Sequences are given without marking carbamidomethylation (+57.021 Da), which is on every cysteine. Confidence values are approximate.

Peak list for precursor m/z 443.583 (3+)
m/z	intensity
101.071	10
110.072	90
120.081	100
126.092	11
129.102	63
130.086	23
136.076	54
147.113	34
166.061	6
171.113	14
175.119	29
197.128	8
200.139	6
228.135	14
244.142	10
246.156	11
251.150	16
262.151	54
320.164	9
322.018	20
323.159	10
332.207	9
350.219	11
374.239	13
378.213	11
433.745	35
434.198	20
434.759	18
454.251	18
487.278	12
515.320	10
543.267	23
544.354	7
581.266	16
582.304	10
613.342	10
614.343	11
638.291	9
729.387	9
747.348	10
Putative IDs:
#1 KLHYNEGLNIK | 0.90
Elemental formula: C60H97N17O17 | Monoisotopic mass: 1327.7248 Da | Share of listed intensity explained: 34% | Observed mass: 1327.727 Da | Order taken from the database: K1-E6, G7-L8, N9-I10
Annotation: 110.072 [Imm-H] | 129.102 [y1-18] | 130.086 [y1-17] | 136.076 [Imm-Y] | 147.113 [y1] | 320.164 [b5-17^2+] | 374.239 [y3] | 544.354 [y5]

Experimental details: The analysed material came from Homo sapiens. Conditions of this sample: run type: fraction series; material: kidney cortex biopsy, pooled; fraction: gel slice 17. Digested with trypsin. The instrument was Q Exactive HF.